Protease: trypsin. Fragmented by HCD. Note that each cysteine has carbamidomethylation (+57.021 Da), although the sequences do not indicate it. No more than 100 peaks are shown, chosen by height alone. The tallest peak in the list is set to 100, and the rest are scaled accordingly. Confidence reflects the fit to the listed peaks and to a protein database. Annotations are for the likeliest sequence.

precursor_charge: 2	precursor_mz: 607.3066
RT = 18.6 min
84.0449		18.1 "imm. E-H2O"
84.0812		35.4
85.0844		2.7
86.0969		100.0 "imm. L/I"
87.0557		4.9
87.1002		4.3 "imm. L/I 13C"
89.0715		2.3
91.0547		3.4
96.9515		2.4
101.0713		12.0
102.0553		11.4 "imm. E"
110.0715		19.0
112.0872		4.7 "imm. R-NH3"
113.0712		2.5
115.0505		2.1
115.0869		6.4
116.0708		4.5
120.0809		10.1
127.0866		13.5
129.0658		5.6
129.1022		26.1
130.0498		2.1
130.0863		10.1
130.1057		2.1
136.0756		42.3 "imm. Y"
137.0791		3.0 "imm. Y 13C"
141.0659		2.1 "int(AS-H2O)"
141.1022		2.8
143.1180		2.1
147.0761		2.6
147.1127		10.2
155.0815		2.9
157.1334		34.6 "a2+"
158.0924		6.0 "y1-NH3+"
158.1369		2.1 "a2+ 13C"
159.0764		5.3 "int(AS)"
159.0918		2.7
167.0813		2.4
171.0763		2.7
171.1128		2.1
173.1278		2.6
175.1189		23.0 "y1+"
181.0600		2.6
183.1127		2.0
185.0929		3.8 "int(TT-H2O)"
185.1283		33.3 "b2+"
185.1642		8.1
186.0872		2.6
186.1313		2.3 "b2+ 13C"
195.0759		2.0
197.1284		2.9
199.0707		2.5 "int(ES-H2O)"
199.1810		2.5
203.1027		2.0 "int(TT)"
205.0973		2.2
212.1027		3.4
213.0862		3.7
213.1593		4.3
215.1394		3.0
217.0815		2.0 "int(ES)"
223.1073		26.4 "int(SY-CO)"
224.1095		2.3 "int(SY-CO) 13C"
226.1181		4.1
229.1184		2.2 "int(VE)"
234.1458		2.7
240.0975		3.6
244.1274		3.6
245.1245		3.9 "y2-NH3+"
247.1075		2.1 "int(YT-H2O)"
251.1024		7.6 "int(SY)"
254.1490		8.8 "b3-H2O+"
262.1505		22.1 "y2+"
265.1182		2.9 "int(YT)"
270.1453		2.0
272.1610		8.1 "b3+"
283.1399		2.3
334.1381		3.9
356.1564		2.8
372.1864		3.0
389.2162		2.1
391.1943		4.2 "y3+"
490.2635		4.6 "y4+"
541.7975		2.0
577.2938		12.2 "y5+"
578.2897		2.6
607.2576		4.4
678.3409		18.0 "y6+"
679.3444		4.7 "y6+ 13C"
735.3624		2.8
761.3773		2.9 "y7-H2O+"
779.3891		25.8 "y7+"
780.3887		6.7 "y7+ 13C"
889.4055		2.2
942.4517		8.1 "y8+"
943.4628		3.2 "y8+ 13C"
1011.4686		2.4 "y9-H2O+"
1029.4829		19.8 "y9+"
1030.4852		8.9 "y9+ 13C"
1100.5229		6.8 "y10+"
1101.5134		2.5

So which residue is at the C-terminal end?
Arginine (R).

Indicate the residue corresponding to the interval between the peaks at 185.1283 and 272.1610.
Delta = 87.0327; match: serine (S) (residue mass 87.0320).

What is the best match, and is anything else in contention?
LASYTTSVESR [99%]

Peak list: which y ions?
y1, y2, y3, y4, y5, y6, y7, y8, y9 and y10.

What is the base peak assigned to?
You are looking at imm. L/I at m/z 86.0969, which corresponds to the immonium ion of leucine or isoleucine.

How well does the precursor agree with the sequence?
The calculated m/z is 607.3066, so the error is 0.0 ppm.

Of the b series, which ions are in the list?
b2 and b3.